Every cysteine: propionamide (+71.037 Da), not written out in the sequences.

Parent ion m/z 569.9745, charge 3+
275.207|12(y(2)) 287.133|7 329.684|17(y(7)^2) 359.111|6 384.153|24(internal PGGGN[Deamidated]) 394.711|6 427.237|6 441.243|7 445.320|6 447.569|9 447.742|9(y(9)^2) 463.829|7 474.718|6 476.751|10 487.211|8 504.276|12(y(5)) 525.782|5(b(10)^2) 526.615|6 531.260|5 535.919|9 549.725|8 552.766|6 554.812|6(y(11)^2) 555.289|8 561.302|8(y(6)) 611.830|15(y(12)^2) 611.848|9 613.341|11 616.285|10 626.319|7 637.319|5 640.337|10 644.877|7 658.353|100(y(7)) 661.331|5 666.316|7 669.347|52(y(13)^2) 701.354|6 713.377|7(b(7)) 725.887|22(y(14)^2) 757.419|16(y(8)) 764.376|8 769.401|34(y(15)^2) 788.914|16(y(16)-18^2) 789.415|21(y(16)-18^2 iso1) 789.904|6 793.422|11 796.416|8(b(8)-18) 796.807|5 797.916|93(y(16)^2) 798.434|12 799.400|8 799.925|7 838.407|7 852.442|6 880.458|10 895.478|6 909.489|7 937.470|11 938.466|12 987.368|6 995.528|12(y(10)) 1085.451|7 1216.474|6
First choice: IGSLDNITHVPGGGN[Deamidated]KK
Estimated confidence: good, 95%
Modified residues: deamidation on N15
Precursor mass error: +3.8 ppm
Taxon: Homo sapiens
Order not fixed by the main ion series: G13-N15

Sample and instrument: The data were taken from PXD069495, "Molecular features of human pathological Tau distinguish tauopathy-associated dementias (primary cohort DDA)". The sample under study is from Homo sapiens. Experimental condition: material: cerebral cortex; clinical group: Alzheimer disease; extract: sarkosyl-insoluble fraction. Digestion enzyme: trypsin. Which instrument? timsTOF Pro.